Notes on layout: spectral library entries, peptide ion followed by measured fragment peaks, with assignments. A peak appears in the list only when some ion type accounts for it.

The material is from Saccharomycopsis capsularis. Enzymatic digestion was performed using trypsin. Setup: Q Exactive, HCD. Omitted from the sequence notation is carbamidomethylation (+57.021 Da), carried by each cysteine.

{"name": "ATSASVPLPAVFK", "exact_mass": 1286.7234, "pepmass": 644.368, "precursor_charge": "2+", "data": [[120.080, 127, "imm. F"], [129.102, 88, "y1-H2O"], [141.102, 58, "PA-CO internal"], [143.118, 75, "AV-CO internal"], [145.097, 173, "a2"], [147.112, 90, "y1"], [155.081, 146, "b2-H2O"], [169.097, 302, "PA internal"], [171.112, 70, "AV internal"], [173.091, 270, "b2"], [183.148, 108, "PL-CO internal"], [197.128, 45, "VP internal"], [211.144, 149, "PL internal"], [228.096, 339, "SAS-H2O internal"], [240.133, 53, "ASV-H2O internal"], [242.112, 150, "b3-H2O"], [246.108, 132, "SAS internal"], [258.143, 54, "ASV internal"], [268.165, 380, "PAV internal"], [282.179, 45, "LPA internal"], [294.179, 158, "y2"], [345.175, 61, "SASV internal"], [379.233, 182, "PLPA internal"], [393.249, 75, "y3"], [400.179, 213, "b5-H2O"], [415.232, 87, "PAVF internal"], [418.190, 121, "b5"], [478.301, 235, "PLPAV internal"], [499.250, 80, "b6-H2O"], [561.337, 769, "y5"], [625.367, 91, "PLPAVF internal"], [771.474, 999, "y7"], [870.541, 196, "y8"]]}
Estimated confidence: high

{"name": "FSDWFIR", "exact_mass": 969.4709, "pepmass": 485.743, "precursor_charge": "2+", "data": [[120.081, 999, "imm. F"], [158.093, 15, "y1-NH3"], [159.091, 86, "imm. W"], [175.118, 108, "y1"], [207.112, 146, "a2"], [217.096, 27, "b2-H2O"], [233.165, 19, "FI-CO internal"], [235.106, 36, "b2"], [261.160, 11, "FI internal"], [271.177, 30, "y2-NH3"], [274.117, 23, "DW-CO internal"], [288.202, 47, "y2"], [302.113, 33, "DW internal"], [302.663, 12, "y4-NH3^2+"], [332.124, 19, "b3-H2O"], [334.156, 15, "WF internal"], [389.144, 17, "SDW internal"], [418.242, 12, "y3-NH3"], [435.269, 61, "y3"], [449.182, 19, "DWF internal"], [621.349, 232, "y4"], [736.375, 127, "y5"], [805.395, 13, "y6-H2O"], [823.406, 137, "y6"]]}
Estimated confidence: high

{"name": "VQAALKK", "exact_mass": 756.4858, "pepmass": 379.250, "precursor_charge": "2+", "data": [[129.102, 999, "y1-H2O"], [130.086, 141, "y1-NH3"], [147.112, 185, "y1"], [211.106, 205, "b2-NH3"], [228.133, 281, "b2"], [256.165, 63, "AAL internal"], [257.197, 112, "y2-H2O"], [271.141, 77, "QAA internal"], [275.205, 189, "y2"], [299.171, 75, "b3"], [321.202, 229, "y6-NH3^2+"], [388.290, 80, "y3"], [459.326, 110, "y4"], [530.363, 517, "y5"], [641.397, 190, "y6-NH3"], [658.426, 167, "y6"]]}
Estimated confidence: high

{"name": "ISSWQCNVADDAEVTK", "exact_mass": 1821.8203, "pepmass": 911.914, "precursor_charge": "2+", "data": [[101.071, 165, "imm. Q"], [129.102, 240, "y1-H2O"], [130.086, 141, "y1-NH3"], [147.112, 280, "y1"], [159.091, 999, "imm. W"], [173.128, 152, "a2"], [183.113, 161, "b2-H2O"], [187.071, 59, "AD internal"], [201.123, 163, "b2"], [230.149, 95, "y2-H2O"], [246.124, 332, "SW-CO internal"], [248.160, 466, "y2"], [256.107, 56, "SW-H2O internal"], [270.145, 332, "b3-H2O"], [274.118, 292, "SW internal"], [275.081, 103, "CN internal"], [288.154, 72, "b3"], [289.096, 56, "QC internal"], [302.098, 74, "ADD internal"], [315.142, 353, "WQ internal"], [343.139, 125, "SSW-H2O internal"], [347.229, 308, "y3"], [361.151, 72, "SSW internal"], [374.149, 146, "CNV internal"], [403.140, 58, "QCN internal"], [456.223, 121, "b4-H2O"], [476.271, 133, "y4"], [489.208, 108, "SSWQ internal"], [547.307, 266, "y5"], [584.276, 69, "b5-H2O"], [662.336, 199, "y6"], [666.293, 99, "y12-H2O^2+"], [777.357, 236, "y7"], [848.396, 701, "y8"], [947.461, 187, "y9"], [1061.503, 177, "y10"], [1204.505, 62, "y11-NH3"], [1221.540, 345, "y11"], [1332.563, 160, "y12-NH3"], [1349.579, 88, "y12"]]}
Estimated confidence: high

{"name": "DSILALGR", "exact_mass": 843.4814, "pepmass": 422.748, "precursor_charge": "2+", "data": [[112.087, 32, "imm. R-NH3"], [157.133, 116, "LA-CO internal"], [158.091, 164, "y1-NH3"], [173.128, 86, "SI-CO internal"], [175.070, 220, "a2"], [175.118, 233, "y1"], [185.055, 83, "b2-H2O"], [185.128, 116, "LA internal"], [199.179, 129, "IL-CO internal"], [201.123, 38, "SI internal"], [203.065, 184, "b2"], [215.113, 180, "y2-NH3"], [227.175, 63, "IL internal"], [232.139, 164, "y2"], [242.150, 32, "ALG internal"], [298.139, 302, "b3-H2O"], [316.149, 84, "b3"], [328.196, 75, "y3-NH3"], [345.223, 289, "y3"], [416.260, 771, "y4"], [529.343, 999, "y5"], [642.428, 174, "y6"]]}
Estimated confidence: high